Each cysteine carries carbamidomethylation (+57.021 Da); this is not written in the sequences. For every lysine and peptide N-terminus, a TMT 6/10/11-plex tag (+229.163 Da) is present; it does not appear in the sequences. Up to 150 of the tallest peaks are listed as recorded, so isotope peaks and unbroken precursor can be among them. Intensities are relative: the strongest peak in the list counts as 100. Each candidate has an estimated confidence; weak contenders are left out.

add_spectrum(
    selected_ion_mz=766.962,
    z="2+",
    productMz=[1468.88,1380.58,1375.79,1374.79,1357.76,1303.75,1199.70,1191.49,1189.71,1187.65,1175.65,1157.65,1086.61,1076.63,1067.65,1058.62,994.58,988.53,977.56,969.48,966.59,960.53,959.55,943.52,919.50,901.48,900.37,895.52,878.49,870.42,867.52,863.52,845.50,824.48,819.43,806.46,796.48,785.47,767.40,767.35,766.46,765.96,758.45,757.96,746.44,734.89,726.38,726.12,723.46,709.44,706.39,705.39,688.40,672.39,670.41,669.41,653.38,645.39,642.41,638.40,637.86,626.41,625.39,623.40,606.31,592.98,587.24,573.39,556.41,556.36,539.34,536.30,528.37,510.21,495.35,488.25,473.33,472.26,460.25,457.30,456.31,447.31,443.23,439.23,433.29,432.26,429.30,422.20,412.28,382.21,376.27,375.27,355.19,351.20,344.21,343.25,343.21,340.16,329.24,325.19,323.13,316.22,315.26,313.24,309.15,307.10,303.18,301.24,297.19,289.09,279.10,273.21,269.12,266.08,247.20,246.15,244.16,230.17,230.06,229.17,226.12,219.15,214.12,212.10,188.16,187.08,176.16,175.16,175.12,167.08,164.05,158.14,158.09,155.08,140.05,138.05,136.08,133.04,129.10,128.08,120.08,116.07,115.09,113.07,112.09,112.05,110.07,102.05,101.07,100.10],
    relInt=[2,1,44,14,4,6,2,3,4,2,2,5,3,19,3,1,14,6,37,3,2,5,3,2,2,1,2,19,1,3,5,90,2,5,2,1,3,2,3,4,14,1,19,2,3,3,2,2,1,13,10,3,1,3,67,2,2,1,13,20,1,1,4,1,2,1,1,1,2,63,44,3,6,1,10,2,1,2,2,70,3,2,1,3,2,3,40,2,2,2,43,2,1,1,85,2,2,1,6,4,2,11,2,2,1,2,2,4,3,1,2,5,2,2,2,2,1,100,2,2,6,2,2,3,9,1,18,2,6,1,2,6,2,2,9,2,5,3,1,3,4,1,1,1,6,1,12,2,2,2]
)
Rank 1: NIVNPGAVYK - high, 99%
Formula: C65[13C]8H119N15[15N]2O18
Theoretical neutral mass: 1531.9128 Da
Cleavages seen: 8 of 9
From protein: Integrin alpha-2 domain-containing protein (NEMVEDRAFT_v1g238305, A7RHH6)
Protein positions: 39-48
Species: Nematostella vectensis
Measured neutral mass: 1531.909 Da
Stretches of unproven order: P5-G6
Peak annotations:
mz,ion
376.27,y1
539.34,y2
638.40,y3
709.44,y4
863.52,y6
432.26,y6 2+
977.56,y7
1076.63,y8
1189.71,y9
344.21,b1
457.30,b2
556.36,b3
670.41,b4
824.48,b6
895.52,b7
994.58,b8
1157.65,b9
960.53,y7-NH3
653.38,b4-NH3
806.46,b6-H2O
878.49,b7-NH3
316.22,a1
429.30,a2
528.37,a3
642.41,a4
867.52,a7
966.59,a8
757.96,p-H2O 2+
758.45,p-NH3 2+
155.08,internal PG
212.10,internal NP
214.12,internal VN
226.12,internal PGA
269.12,internal NPG
325.19,internal PGAV
340.16,internal NPGA
488.25,internal PGAVY
136.08,Imm-Y
230.17,whole tag

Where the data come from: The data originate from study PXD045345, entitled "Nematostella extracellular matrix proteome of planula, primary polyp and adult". Sample organism: Nematostella vectensis. Recorded for this sample: material: decellularized mesoglea (extracellular matrix). The peptides result from digestion with trypsin. Spectra were acquired on Q Exactive.